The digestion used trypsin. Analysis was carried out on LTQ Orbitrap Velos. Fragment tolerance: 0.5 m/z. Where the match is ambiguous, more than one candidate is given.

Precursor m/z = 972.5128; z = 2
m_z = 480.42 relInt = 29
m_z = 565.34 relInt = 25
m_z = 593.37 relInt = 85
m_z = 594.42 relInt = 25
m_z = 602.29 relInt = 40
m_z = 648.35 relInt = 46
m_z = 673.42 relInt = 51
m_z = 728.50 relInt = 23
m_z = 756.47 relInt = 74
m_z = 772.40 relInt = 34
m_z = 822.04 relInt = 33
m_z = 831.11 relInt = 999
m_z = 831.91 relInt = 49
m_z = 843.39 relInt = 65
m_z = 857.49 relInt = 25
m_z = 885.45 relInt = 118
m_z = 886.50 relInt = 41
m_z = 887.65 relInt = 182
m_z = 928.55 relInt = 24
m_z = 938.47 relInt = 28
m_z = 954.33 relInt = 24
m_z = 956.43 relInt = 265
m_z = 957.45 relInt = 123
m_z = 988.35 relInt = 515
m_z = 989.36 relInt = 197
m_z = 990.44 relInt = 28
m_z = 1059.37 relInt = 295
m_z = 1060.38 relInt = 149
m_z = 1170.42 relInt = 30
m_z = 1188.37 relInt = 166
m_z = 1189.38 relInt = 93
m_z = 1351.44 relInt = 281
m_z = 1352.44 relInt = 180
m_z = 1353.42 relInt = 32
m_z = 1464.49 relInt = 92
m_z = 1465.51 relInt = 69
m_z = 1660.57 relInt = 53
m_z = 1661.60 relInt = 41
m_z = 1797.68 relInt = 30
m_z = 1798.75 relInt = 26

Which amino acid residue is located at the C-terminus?
Lysine, written K.

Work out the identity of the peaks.
y5: 648.35
y8 +PQD: 988.35
y9 +A: 1059.37
y10 +E: 1188.37
y11 +Y: 1351.44
y12 +I: 1464.49
y14 +PV: 1660.57
y14++: 831.11
y15++ +L: 887.65
b5: 480.42
b6 +I: 593.37
b7 +Y: 756.47
b8 +E: 885.45
b9 +A: 956.43
b16: 1797.68
y10-H2O: 1170.42
y14-H2O++: 822.04
b9-H2O: 938.47
a6: 565.34
a7: 728.50
a8: 857.49
a9: 928.55
b6 isotope: 594.42
b8 isotope: 886.50
b9 isotope: 957.45
y8 isotope: 989.36
y9 isotope: 1060.38
y10 isotope: 1189.38
y11 isotope: 1352.44
y12 isotope: 1465.51
y14 isotope: 1661.60
b16 isotope: 1798.75

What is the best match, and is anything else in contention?
GILPVIYEAPQDSDWIK
Confidence: 99%
Also possible: n/a